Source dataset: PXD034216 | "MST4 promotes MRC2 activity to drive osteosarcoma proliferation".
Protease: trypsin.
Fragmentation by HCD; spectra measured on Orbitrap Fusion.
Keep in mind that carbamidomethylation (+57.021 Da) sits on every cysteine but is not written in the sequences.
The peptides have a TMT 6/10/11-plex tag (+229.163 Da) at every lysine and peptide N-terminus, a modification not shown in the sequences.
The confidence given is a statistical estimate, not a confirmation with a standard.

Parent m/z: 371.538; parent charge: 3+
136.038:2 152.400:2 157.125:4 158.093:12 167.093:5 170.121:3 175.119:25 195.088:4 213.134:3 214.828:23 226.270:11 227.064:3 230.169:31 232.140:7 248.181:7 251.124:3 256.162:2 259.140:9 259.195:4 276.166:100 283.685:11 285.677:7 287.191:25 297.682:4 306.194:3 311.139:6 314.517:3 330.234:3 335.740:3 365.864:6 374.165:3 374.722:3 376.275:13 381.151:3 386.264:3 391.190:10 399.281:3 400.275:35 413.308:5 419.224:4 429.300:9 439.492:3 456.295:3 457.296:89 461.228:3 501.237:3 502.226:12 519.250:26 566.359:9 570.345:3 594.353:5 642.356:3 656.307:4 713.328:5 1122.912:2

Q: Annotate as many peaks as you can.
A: {"y1": 175.12, "y2": 276.17, "y3": 391.19, "y4": 519.25, "y5": 656.31, "y6": 713.33, "b1": 287.19, "b2": 400.28, "b3": 457.30, "b4": 594.35, "b4 2+": 297.68, "b6 2+": 419.22, "y1-NH3": 158.09, "y2-NH3": 259.14, "y3-NH3": 374.17, "y4-H2O": 501.24, "y4-NH3": 502.23, "y4-H2O 2+": 251.12, "b7-NH3 2+": 461.23, "a1": 259.20, "a3": 429.30, "a4": 566.36, "p-NH3 3+": 365.86, "internal GH-CO": 167.09, "internal GH": 195.09, "internal HQD": 381.15, "tag ion": 230.17}

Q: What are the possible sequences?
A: GLGHQDTR (99%)

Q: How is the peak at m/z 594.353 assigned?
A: The peak at m/z 594.353 comes from b4, that is, the first 4 residues (GLGH), charge 1+.